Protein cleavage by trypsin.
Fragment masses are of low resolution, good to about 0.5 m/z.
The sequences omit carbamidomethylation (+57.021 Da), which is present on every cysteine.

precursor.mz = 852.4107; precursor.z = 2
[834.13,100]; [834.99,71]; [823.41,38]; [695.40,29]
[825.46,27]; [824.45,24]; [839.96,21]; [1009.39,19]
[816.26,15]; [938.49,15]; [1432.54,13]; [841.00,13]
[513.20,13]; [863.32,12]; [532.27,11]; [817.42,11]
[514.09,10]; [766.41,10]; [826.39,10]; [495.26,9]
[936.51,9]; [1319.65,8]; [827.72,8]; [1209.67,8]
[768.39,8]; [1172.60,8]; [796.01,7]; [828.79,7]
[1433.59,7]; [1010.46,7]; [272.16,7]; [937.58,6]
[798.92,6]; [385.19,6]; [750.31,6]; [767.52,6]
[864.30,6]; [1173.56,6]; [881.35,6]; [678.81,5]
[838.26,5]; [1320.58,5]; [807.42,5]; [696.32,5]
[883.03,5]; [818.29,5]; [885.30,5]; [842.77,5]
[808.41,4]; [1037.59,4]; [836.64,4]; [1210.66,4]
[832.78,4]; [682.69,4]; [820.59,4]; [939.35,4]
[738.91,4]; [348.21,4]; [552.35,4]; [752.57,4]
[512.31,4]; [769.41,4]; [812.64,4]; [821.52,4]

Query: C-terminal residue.
Arginine, R.

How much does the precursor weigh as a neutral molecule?
Evaluating 2 × (m/z − 1.00728) gives 1702.807 Da.

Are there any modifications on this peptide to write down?
Yes. Modification entry: acetylation on the N-terminus and oxidation on M12.

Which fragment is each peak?
y2 +PR: 272.16
y3 +L: 385.19
y4 +M[Oxidation]: 532.27
y5 +Y: 695.40
y6 +A: 766.41
y7 +G: 823.41
y8 +L: 936.51
y9 +T: 1037.59
y11 +GD: 1209.67
y12 2+ +F: 678.81
y13 2+ +F: 752.57
y14 2+ +S: 796.01
b3 +[Acetyl]-ASF: 348.21
b4 +F: 495.26
b5 +G: 552.35
b7 +DT: 768.39
b8 +L: 881.35
b9 +G: 938.49
b10 +A: 1009.39
b11 +Y: 1172.60
b12 +M[Oxidation]: 1319.65
b13 +L: 1432.54
b7-H2O: 750.31
y5 iso1: 696.32
y6 iso1: 767.52
b7 iso1: 769.41
y7 iso1: 824.45
y8 iso1: 937.58
b9 iso1: 939.35
b10 iso1: 1010.46
b11 iso1: 1173.56
y11 iso1: 1210.66
b12 iso1: 1320.58
b13 iso1: 1433.59

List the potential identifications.
[Acetyl]-ASFFGDTLGAYM[Oxidation]LPR - 99%